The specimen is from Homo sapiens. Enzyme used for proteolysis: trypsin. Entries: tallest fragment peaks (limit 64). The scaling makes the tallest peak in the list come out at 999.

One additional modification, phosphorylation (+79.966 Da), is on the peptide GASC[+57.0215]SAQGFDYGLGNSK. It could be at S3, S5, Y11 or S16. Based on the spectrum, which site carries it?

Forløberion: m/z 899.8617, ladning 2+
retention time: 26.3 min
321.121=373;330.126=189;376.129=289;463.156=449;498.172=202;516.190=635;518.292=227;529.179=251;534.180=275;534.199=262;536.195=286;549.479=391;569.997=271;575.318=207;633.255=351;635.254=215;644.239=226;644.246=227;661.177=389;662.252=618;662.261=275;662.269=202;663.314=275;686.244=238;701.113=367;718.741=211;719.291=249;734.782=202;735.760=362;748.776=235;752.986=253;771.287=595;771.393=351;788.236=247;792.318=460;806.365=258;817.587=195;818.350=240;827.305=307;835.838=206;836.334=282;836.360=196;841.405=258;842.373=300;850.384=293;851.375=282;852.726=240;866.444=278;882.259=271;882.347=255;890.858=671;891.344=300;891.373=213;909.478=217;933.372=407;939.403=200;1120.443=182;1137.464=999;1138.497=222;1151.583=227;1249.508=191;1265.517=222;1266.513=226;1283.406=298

The evidence from y5 at 518.292 and y6 at 575.318 fits Y11 and not S16. Compatible with b5 at 463.156, b7 at 662.252 and y10 at 1137.464: Y11. Not compatible: S5. The observation of b7 at 662.252, y14^2 at 792.318 and y10 at 1137.464 is consistent with Y11 and inconsistent with S3. The site is Y11, and the peptide is written GASC[+57.0215]SAQGFDY[+79.9663]GLGNSK.

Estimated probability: 0.99
Ion assignments: 376.129 [b4], 463.156 [b5], 516.190 [b6-H2O], 518.292 [y5], 534.199 [b6], 575.318 [y6], 633.255 [y11^2], 644.246 [b7-H2O], 662.252 [b7], 719.291 [b8], 792.318 [y14^2], 818.350 [y7], 827.305 [y15-NH3^2], 835.838 [y15^2], 836.334 [y15^2 M+1], 890.858 [precursor-H2O^2], 891.344 [precursor-NH3^2], 933.372 [y8], 1120.443 [y10-NH3], 1137.464 [y10], 1265.517 [y11], 1266.513 [y11 M+1]